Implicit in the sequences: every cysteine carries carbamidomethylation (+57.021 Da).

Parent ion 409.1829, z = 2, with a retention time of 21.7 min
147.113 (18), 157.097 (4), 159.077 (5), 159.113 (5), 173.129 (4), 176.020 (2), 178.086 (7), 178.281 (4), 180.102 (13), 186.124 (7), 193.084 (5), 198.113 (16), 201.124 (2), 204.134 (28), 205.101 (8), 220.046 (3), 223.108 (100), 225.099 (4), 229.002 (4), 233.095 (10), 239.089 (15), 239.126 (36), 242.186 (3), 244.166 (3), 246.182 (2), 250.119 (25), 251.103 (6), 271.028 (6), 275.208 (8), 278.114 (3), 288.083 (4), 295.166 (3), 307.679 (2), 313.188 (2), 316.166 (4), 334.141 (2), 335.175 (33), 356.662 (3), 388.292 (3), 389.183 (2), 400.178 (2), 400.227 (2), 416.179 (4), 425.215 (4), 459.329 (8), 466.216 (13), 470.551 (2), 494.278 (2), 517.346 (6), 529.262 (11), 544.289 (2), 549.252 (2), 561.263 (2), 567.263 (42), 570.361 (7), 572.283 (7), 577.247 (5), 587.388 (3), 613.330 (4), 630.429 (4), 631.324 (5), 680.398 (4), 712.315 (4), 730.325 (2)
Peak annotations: 147.113 [y1], 204.134 [y2], 335.175 [y3], 466.216 [y4], 567.263 [y5], 730.325 [y6], 251.103 [b2], 186.124 [y2-H2O], 225.099 [y4-NH3^2+], 549.252 [y5-H2O], 712.315 [y6-H2O], 356.662 [y6-H2O^2+], 233.095 [b2-H2O], 334.141 [b3-H2O], 223.108 [a2], 400.178 [parent-H2O^2+]
Likeliest peptide: SYTMMGK - 0.99
Modifications: none; Formula: C34H56N8O11S2; Theoretical neutral mass: 816.3510 Da; Mass error: +0.3 ppm; Share of listed intensity explained: 49%; Bonds covered: 6 of 6; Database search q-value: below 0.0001; Measured neutral mass: 816.351 Da; Residues the ladder does not order: none

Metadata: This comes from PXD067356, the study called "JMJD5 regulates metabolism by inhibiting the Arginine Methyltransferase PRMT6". Organisms in this study: Homo sapiens and Mus musculus. The sample: genotype: JMJD5 catalytically dead mutant. Proteolysis: trypsin. Recorded with HCD fragmentation (instrument: Orbitrap Fusion Lumos).